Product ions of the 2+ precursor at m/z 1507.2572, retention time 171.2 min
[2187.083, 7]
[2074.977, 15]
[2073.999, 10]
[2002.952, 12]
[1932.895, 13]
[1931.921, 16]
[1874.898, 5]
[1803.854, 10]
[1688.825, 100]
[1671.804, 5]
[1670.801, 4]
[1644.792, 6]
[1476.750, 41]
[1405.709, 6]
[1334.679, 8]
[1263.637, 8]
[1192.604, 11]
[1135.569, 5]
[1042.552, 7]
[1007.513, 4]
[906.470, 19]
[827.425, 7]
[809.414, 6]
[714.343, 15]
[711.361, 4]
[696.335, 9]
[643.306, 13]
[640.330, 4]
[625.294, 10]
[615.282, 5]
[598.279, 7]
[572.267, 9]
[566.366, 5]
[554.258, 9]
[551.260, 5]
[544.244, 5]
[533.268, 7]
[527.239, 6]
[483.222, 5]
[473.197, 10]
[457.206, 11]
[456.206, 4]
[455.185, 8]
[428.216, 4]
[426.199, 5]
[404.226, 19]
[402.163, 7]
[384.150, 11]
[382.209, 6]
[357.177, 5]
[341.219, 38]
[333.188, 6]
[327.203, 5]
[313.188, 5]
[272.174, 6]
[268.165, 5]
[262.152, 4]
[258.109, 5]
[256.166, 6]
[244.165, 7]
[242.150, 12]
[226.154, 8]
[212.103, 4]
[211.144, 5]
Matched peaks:
y2	262.152
y3	333.188
y4	404.226
y5	533.268
y6	696.335
y7	809.414
y8	906.470
y9	1007.513
y11	1135.569
y12	1192.604
y13	1263.637
y14	1334.679
y15	1405.709
y16	1476.750
y18	1688.825
y19	1803.854
y20	1874.898
y21	1931.921
y22	2002.952
y23	2073.999
y24	2187.083
b5	402.163
b6	473.197
b7	572.267
b8	643.306
b9	714.343
b10	827.425
y18-18	1670.801
y18-17	1671.804
b5-18	384.150
b6-18	455.185
b7-18	554.258
b8-18	625.294
internal PL	211.144
internal AVA	242.150
internal AAL	256.166
internal ADA	258.109
internal AVAA	313.188
internal ADAV	357.177
internal PDAAA	426.199
Interpretation: AGSADAVAALLAAGADPDAAAAGGATPLYEAASR
Certainty: 99%
Other candidates: -
Modifications: none; Precursor mass error: +7.0 ppm; From protein: Uncharacterized protein (CHLRE_11g482001v5, A0A2K3D8S7); Taxon: Chlamydomonas reinhardtii; Measured neutral mass: 3012.500 Da

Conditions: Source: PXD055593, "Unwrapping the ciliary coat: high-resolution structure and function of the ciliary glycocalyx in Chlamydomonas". This one is from Chlamydomonas reinhardtii. Experimental condition: strain: M32; genotype: wild type; material: isolated cilia. The digesting enzyme was trypsin. Instrument and fragmentation method: Q Exactive HF, HCD.